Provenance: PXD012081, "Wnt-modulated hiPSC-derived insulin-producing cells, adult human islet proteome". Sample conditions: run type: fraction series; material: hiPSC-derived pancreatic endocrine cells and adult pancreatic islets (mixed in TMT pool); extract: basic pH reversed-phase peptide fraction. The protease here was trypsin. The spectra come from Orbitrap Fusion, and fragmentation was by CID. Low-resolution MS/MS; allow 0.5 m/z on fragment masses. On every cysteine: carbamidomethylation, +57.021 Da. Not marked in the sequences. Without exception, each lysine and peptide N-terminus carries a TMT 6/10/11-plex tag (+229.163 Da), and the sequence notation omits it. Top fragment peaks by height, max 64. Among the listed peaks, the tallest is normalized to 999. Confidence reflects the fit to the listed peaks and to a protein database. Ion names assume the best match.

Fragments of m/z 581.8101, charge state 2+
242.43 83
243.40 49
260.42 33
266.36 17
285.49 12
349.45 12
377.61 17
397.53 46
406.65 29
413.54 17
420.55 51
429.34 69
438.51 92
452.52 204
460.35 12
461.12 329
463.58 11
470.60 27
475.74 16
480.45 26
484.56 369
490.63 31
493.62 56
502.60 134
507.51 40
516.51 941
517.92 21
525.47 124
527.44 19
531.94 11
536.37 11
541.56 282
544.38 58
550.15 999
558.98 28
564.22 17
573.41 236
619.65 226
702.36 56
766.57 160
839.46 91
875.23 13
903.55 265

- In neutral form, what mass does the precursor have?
  First m/z − 1.00728, then × 2: 1161.606 Da.

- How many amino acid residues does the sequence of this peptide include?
  A total of 7 residues.

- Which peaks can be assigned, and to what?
    260.42 y2 +QL
  397.53 y3 +H
  544.38 y4 +M[Oxidation]
  490.63 b2 +FL
  619.65 b3 +E
  766.57 b4 +M[Oxidation]
  903.55 b5 +H
  452.52 b5²⁺
  516.51 b6²⁺ +Q
  242.43 y2-H2O

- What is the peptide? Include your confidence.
    FLEM[Oxidation]HQL, near certain, 99%

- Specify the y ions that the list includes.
  y2, y3 and y4.

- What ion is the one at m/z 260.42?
  m/z 260.42, ion y2, the last 2 residues (QL), charge 1+.

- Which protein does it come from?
  Phosphoserine aminotransferase (PSAT1, Q9Y617), residues 364 to 370.

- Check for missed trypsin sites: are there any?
  Count: 0.